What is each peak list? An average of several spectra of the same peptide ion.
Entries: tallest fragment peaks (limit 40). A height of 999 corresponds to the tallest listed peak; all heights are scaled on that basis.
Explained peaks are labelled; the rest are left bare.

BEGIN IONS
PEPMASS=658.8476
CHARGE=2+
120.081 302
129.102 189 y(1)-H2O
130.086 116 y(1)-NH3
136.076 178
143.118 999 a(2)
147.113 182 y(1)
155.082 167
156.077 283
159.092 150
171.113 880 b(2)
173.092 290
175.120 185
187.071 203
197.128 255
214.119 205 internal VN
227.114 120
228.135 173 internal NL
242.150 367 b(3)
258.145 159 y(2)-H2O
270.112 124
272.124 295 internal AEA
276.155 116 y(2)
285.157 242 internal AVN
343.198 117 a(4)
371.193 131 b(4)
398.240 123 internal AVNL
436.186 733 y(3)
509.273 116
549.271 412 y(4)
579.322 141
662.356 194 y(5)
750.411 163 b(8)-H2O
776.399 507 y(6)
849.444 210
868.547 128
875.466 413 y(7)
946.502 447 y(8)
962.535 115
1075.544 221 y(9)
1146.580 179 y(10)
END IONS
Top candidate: GLAEAVNLLC[+57.0215]EK (confidence 0.99)
PTMs: carbamidomethylation on C10
Calculated mass: 1315.6806 Da
Cleavages seen: 10 of 11
Source protein: Uncharacterized protein YjjI (yjjI, P37342)
Protein positions: 321-332
Species: Escherichia coli
Residues whose order the peaks leave open: G1-L2

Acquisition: The sample is from Escherichia coli. For these spectra the fragmentation method was HCD.